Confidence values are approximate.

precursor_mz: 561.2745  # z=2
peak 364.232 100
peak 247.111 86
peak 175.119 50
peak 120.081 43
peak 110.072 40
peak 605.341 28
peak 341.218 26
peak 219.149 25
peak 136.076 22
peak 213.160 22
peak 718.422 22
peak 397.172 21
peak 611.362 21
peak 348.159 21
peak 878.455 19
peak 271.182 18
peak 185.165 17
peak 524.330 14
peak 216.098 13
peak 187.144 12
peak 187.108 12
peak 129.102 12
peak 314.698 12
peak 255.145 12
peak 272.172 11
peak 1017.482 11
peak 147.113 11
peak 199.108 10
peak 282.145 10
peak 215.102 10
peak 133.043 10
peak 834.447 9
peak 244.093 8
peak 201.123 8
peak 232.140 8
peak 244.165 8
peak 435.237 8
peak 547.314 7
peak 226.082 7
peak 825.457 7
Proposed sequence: NEC(+57.02)LGLYPR
Confidence: 99%
Modifications: carbamidomethylation on C3
Theoretical neutral mass: 1120.5335 Da
Backbone bonds with an ion: 6 of 8
Fragment annotation: {"133.04": "imm(C(cam))", "136.08": "imm(Y)", "175.12": "y1", "216.10": "a2", "226.08": "b2-H2O", "244.09": "b2", "255.15": "y2-NH3", "272.17": "y2", "435.24": "y3", "605.34": "y5", "718.42": "y6", "878.46": "y7"}

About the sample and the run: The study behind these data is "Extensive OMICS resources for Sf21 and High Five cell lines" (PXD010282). Organisms in this study: Spodoptera frugiperda and Trichoplusia ni. Sample details: strain: Sf21; material: cells; extract: tryptic peptides, high pH reversed-phase prefractionated; method: MaxQuant Andromeda peak list, HCD FTMS. The peptides come from proteins digested with trypsin. Processing: isotope clusters collapsed and converted to charge 1; other peaks left as measured.